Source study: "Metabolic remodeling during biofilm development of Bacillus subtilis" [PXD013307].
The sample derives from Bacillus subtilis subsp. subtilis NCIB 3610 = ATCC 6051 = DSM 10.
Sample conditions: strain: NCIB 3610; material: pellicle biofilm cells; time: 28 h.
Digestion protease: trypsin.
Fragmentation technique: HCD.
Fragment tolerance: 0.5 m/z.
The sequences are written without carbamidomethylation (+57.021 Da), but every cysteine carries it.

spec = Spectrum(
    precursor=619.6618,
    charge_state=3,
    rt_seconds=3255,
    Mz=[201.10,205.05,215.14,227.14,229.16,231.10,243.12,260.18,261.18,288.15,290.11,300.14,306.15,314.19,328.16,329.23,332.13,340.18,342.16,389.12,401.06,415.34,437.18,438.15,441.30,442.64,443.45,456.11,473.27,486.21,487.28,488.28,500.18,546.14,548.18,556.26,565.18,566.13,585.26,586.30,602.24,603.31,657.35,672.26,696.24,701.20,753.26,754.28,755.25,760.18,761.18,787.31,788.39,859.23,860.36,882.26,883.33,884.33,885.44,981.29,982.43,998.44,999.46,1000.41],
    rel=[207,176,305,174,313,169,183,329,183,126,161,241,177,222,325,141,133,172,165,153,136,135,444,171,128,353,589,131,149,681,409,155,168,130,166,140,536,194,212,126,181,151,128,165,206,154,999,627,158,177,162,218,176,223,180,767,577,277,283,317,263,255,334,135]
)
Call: VDIISMSLGGPSDVPELK 0.99
PTMs: none
Chemical formula: C81H137N19O28S
Error: +1.9 ppm
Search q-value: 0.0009
Protein's organism: Bacillus subtilis
Order not shown by the fragments: V1-D2, S5-S7, S12-D13, L17-K18
Fragment assignments: 215.14 is b2 | 243.12 is y2-NH3 | 260.18 is y2 | 300.14 is a3 | 328.16 is b3 | 389.12 is y3 | 441.30 is b4 | 442.64 is y8++ | 486.21 is y4 | 500.18 is y10++ or a5 | 556.26 is y11++ | 585.26 is y5 | 787.31 is y7 | 998.44 is y10